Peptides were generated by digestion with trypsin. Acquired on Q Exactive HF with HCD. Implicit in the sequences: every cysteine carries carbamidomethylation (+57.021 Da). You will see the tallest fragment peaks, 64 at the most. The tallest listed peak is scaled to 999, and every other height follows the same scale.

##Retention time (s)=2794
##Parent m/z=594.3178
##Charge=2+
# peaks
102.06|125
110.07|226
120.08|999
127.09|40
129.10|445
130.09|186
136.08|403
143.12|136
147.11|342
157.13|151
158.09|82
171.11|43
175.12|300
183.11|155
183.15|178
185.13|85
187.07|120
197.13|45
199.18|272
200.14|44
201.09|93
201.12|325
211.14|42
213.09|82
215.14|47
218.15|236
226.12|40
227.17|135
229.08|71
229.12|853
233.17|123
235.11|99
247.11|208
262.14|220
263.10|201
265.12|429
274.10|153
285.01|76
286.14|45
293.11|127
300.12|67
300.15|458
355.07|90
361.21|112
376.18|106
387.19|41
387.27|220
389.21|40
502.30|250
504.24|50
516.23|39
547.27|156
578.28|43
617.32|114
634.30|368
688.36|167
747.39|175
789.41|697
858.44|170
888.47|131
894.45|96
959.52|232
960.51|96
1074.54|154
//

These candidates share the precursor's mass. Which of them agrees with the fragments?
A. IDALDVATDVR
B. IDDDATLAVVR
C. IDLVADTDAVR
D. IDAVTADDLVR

The answer is IDAVTADDLVR, option D. b and y ions that find a matching peak: 7 for A, 4 for B, 4 for C and 11 for D.

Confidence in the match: 99%
Assignments: b2 = 229.12, y7 = 789.41, b3 = 300.15, a2 = 201.12, y1 = 175.12, y4 = 502.30, y9 = 959.52, y3 = 387.27, y6 = 688.36, y10 = 1074.54, y8 = 888.47, y5 = 617.32, y1-17 = 158.09, internal-DAV = 286.14, internal-DAVT = 387.19
Another precursor seems to contribute: EYFLSGEVDK, charge 2, m/z 593.78; its peaks: y1 = 147.11, y2 = 262.14, b2 = 293.11, y3 = 361.21, y5 = 547.27, y6 = 634.30, y7 = 747.39, y8 = 894.45